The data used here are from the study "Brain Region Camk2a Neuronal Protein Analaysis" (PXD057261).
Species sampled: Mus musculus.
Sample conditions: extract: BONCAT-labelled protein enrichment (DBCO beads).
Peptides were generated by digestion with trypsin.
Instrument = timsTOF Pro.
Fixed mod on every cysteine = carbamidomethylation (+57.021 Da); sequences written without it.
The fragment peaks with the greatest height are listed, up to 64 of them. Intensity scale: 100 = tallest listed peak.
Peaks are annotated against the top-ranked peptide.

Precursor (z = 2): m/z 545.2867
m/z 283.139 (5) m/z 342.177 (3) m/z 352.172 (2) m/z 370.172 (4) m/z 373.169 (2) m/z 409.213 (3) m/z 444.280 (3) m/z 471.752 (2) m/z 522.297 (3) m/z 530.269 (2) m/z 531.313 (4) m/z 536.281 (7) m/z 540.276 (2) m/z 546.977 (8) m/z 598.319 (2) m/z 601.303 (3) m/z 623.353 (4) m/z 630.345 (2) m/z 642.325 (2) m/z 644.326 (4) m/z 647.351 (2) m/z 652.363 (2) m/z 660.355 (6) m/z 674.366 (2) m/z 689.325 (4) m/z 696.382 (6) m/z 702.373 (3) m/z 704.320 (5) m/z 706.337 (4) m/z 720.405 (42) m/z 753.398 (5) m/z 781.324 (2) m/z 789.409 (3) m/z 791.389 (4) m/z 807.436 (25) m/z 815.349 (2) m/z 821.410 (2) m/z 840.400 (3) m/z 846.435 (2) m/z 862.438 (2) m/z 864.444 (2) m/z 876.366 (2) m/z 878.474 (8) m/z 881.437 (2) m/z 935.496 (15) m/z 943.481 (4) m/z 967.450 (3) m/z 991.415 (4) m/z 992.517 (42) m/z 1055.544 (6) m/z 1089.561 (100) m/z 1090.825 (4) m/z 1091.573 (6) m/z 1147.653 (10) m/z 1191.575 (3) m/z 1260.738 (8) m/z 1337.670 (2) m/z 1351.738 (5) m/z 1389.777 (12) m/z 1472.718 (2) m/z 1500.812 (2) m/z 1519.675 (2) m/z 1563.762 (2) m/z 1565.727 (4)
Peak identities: 623.353 -> y_5; 720.405 -> y_6 +P; 807.436 -> y_7 +S; 878.474 -> y_8 +A; 935.496 -> y_9 +G; 992.517 -> y_10 +G; 283.139 -> b_4; 370.172 -> b_5 +S; 342.177 -> a_5; 536.281 -> parent-H2O++
Proposed sequence: PGGASPTIFSR, probability 0.99
Mass error: -2.4 ppm; Bond coverage: 6 of 10; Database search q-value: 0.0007; Protein: Adenosine 5'-monophosphoramidase HINT2 (Hint2, Q9D0S9)